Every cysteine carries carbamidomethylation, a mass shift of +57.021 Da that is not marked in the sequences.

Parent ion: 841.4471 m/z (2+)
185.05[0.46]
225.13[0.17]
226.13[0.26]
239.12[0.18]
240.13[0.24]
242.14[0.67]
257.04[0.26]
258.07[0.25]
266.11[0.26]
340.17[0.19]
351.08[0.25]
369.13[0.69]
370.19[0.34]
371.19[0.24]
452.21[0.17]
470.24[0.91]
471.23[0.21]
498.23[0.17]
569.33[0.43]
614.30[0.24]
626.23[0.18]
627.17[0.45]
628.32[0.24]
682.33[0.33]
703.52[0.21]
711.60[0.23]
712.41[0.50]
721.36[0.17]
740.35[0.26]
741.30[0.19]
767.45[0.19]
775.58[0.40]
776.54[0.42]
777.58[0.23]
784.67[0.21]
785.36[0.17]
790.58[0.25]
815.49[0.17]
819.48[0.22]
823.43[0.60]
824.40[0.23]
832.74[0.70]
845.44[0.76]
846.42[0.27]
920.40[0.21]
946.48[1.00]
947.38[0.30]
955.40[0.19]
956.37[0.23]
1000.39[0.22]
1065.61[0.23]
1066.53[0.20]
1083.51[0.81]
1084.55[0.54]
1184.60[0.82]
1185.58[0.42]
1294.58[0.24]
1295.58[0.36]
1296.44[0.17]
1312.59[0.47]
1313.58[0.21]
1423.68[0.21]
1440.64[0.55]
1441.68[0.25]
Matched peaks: [(185.05, "y1 +R[Label:13C(6)15N(4)]"), (369.13, "y3 +PS"), (470.24, "y4 +T"), (569.33, "y5 +V"), (682.33, "y6 +I"), (845.44, "y7 +Y"), (946.48, "y8 +T"), (1083.51, "y9 +H"), (1184.60, "y10 +T"), (1312.59, "y11 +Q"), (1440.64, "y12 +Q"), (721.36, "y12^2+"), (785.36, "y13^2+ +Q"), (242.14, "b2 +IQ"), (498.23, "b4 +QQ"), (1000.39, "b8"), (351.08, "y3-18"), (452.21, "y4-18"), (1065.61, "y9-18"), (1294.58, "y11-18"), (1423.68, "y12-17"), (225.13, "b2-17"), (1295.58, "y11-17 or b11-18"), (832.74, "precursor-18^2+"), (471.23, "y4 iso1"), (846.42, "y7 iso1"), (947.38, "y8 iso1"), (1084.55, "y9 iso1"), (1185.58, "y10 iso1"), (1441.68, "y12 iso1")]
Possible peptides:
- IQQQTHTYIVTPSR[Label:13C(6)15N(4)] [99%]
Chemical formula: C67[13C]6H118N18[15N]4O23; Theoretical neutral mass: 1680.8823 Da; Precursor error: -1.6 ppm; Backbone bonds with an ion: 12 of 13; Order not shown by the fragments: P12-S13

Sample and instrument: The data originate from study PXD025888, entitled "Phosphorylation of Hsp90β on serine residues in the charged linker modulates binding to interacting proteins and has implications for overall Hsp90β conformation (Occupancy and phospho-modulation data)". The sample comes from Homo sapiens. The data come from Orbitrap Fusion. The fragment scans are low resolution (about ±0.5 m/z).